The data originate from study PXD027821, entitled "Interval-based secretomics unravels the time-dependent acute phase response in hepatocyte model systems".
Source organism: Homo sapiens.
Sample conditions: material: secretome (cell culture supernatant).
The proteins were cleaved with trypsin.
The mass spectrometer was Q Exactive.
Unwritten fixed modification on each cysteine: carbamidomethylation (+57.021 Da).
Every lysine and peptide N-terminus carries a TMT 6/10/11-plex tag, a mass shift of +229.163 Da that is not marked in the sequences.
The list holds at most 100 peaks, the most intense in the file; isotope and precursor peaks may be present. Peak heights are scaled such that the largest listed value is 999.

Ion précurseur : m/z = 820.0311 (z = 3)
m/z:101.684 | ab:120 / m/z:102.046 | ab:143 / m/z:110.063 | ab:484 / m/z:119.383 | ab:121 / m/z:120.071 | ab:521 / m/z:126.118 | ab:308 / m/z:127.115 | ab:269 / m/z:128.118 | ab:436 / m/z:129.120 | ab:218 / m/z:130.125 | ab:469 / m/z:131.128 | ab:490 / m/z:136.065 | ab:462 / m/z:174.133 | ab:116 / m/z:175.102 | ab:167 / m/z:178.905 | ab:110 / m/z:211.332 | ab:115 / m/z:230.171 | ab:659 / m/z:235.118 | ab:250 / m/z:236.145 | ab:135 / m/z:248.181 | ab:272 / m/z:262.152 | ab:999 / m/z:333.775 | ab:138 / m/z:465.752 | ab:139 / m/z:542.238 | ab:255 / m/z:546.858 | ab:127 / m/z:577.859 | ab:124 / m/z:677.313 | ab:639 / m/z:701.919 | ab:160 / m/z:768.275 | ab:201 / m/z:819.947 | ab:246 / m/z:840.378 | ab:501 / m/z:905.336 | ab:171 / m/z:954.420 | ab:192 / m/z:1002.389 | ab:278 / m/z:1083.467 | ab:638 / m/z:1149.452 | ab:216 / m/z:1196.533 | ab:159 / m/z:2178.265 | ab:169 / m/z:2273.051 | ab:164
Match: TCEGYNEIIFPHCACDSR
Estimated confidence: 99%
Mods: only the fixed ones | Theoretical neutral mass: 2457.0714 Da | Precursor mass error: +0.0 ppm | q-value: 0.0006 | Protein: Sorting nexin-27 (SNX27, Q96L92) | Protein positions: 420-437 | Organism: Homo sapiens | Measured neutral mass: 2457.071 Da
Assigned peaks: reporter 126.12; whole tag 230.17; PH internal 235.12; y2 262.15; b4 677.31; y6 768.28; b5 840.38; y7 905.34; b6 954.42; y8 1002.39; b7 1083.47; y9 1149.45